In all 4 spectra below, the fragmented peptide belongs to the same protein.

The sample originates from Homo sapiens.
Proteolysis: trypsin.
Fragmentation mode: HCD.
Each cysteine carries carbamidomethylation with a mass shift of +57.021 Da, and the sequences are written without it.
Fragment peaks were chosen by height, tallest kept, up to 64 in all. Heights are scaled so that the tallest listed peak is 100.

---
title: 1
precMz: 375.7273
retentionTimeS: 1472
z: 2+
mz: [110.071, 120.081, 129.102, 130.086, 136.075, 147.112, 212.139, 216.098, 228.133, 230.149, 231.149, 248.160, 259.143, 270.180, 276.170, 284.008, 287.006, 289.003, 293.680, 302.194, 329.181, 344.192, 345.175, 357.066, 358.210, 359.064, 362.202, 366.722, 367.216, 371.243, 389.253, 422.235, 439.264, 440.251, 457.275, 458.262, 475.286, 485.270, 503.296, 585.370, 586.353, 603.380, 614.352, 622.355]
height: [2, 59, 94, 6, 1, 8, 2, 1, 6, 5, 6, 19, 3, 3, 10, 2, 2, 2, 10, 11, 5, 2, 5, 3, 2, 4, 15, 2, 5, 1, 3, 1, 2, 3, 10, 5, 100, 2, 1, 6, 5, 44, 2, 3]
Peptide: FKLNTK (0.99)
Fragment matches:
imm(F)	120.08
y1-H2O+	129.10
y1-NH3+	130.09
y1+	147.11
int. NT	216.10
int. LN	228.13
y2-H2O+	230.15
y2+	248.16
b2-NH3+	259.14
b2+	276.17
y5-NH3++	293.68
y5++	302.19
int. LNT	329.18
y3-H2O+	344.19
y3-NH3+	345.18
y3+	362.20
parent-H2O++	366.72
parent-NH3++	367.22
b3-H2O+	371.24
b3+	389.25
y4-H2O+	457.28
y4-NH3+	458.26
y4+	475.29
b4+	503.30
y5-H2O+	585.37
y5-NH3+	586.35
y5+	603.38

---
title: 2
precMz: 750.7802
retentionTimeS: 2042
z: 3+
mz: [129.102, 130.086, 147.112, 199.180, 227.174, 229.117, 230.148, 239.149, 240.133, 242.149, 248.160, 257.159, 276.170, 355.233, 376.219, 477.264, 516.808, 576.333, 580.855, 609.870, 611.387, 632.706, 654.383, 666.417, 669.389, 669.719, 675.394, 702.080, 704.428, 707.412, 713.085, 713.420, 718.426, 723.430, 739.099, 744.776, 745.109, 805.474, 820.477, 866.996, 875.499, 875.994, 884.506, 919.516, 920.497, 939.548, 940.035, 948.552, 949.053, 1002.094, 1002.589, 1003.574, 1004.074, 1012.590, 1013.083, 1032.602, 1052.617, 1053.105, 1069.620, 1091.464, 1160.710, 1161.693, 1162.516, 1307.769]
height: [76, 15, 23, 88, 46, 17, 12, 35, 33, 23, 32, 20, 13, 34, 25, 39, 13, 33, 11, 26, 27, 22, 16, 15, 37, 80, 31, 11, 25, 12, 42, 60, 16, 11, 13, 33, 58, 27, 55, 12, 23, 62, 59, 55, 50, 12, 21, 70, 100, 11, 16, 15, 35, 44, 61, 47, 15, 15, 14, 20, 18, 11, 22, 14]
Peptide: ILQKQGFKFKLNTKVTGATK (0.99)
Fragment matches:
y1-H2O+	129.10
y1-NH3+	130.09
y1+	147.11
a2+	199.18
b2+	227.17
y2-H2O+	230.15
int. LQ	242.15
y2+	248.16
int. QK	257.16
int. FK	276.17
b3+	355.23
y4+	376.22
y5+	477.26
y10++	516.81
y6+	576.33
y11++	580.86
b10++	609.87
b5+	611.39
y17+++	632.71
y12++	654.38
b11++	666.42
y18+++	675.39
y7+	704.43
y19+++	713.09
y19+++ isotope	713.42
y13++	718.43
b12++	723.43
parent-H2O+++	744.78
parent-NH3+++	745.11
y8+	805.47
y15++	820.48
y16-H2O++	875.50
y16-NH3++	875.99
y16++	884.51
y9+	919.52
y17-H2O++	939.55
y17-NH3++	940.04
y17++	948.55
y17++ isotope	949.05
b18++	1002.09
b18++ isotope	1002.59
y18-H2O++	1003.57
y18-NH3++	1004.07
y18++	1012.59
y18++ isotope	1013.08
y10+	1032.60
b19++	1052.62
y12+	1307.77

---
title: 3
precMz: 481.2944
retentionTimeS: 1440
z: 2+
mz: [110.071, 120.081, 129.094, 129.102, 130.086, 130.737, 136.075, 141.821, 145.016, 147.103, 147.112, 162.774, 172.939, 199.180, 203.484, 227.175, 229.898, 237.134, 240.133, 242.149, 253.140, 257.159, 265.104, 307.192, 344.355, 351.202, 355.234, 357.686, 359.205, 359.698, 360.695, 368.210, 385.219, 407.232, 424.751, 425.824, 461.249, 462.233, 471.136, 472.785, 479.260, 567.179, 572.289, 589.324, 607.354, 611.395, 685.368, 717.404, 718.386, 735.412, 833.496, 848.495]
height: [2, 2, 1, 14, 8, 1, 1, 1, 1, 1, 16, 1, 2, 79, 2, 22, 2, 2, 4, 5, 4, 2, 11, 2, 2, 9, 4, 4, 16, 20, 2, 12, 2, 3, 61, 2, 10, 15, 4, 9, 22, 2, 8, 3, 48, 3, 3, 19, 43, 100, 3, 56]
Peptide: ILQKQGFK (0.99)
Fragment matches:
imm(F)	120.08
y1-H2O+	129.10
y1-NH3+	130.09
y1+	147.11
a2+	199.18
b2+	227.18
y4++	240.13
int. LQ	242.15
int. QK	257.16
y3+	351.20
b3+	355.23
y6-NH3++	359.70
y6++	368.21
int. QKQ	385.22
y7++	424.75
y4-H2O+	461.25
y4-NH3+	462.23
parent-NH3++	472.79
y4+	479.26
y5+	607.35
y6-NH3+	718.39
y6+	735.41
y7+	848.50

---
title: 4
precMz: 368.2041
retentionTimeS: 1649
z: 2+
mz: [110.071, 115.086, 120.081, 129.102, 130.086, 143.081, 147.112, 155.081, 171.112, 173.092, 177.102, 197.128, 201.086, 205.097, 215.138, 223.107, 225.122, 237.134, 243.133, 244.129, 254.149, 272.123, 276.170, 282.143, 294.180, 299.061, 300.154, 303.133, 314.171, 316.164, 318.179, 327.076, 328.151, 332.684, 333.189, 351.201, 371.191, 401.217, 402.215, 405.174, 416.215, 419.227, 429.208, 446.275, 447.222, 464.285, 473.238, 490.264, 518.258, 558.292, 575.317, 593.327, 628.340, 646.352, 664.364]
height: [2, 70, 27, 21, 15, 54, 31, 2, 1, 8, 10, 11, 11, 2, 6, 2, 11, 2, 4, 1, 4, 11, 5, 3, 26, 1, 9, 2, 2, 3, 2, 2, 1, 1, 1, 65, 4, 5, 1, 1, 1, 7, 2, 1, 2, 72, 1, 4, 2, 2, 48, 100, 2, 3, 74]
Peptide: AAQ[Deamidated]LGFK (0.99)
Fragment matches:
a2+	115.09
imm(F)	120.08
y1-H2O+	129.10
y1-NH3+	130.09
b2+	143.08
y1+	147.11
int. LG	171.11
int. AQ[Deamidated]-CO	173.09
int. GF-CO	177.10
int. AQ[Deamidated]	201.09
int. GF	205.10
int. Q[Deamidated]L-CO	215.14
int. Q[Deamidated]L	243.13
a3+	244.13
b3+	272.12
y2-H2O+	276.17
y2+	294.18
int. Q[Deamidated]LG	300.15
int. AQ[Deamidated]L	314.17
int. LGF	318.18
y6++	332.68
y3-H2O+	333.19
y3+	351.20
int. AQ[Deamidated]LG	371.19
y4-H2O+	446.28
int. Q[Deamidated]LGF	447.22
y4+	464.29
y5+	593.33
y6+	664.36

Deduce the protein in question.
Dihydrolipoyl dehydrogenase, mitochondrial (DLD, P09622).

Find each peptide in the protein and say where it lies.
AAQLGFK (60-66), ILQKQGFK (264-271), ILQKQGFKFKLNTKVTGATK (264-283), FKLNTK (272-277).

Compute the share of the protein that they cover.
Sequence coverage is 5% (27 of 509 residues).